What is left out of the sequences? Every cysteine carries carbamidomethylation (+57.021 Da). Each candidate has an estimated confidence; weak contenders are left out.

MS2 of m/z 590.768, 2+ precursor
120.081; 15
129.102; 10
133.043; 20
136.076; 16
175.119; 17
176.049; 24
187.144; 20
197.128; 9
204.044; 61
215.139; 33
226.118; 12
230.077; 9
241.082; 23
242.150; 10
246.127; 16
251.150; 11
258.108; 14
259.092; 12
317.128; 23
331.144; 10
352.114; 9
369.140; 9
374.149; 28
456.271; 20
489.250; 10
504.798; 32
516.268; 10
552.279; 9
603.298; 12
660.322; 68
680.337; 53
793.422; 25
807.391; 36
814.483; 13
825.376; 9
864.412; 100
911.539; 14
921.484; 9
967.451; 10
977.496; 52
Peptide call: [Carbamyl]-CLGMGRNSSR
Posterior probability: 40%
Alternative assignments: another sequence or form (prob. 60%)
Interpreted peaks:
864.412: y8
204.044: b1
977.496: y9
807.391: y7
374.149: b3
176.049: a1
317.128: b2
133.043: immonium C(cam)
175.119: y1
489.250: y9 2+

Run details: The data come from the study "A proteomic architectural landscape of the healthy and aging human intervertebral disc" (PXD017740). The sample material stems from Homo sapiens. Experimental condition: material: intervertebral disc; extract: 4M guanidine hydrochloride extract, tryptic peptides; fraction: high pH reversed-phase fraction 2. Digestion enzyme: trypsin. Fragmentation was carried out by HCD, with Orbitrap Fusion Lumos as the instrument.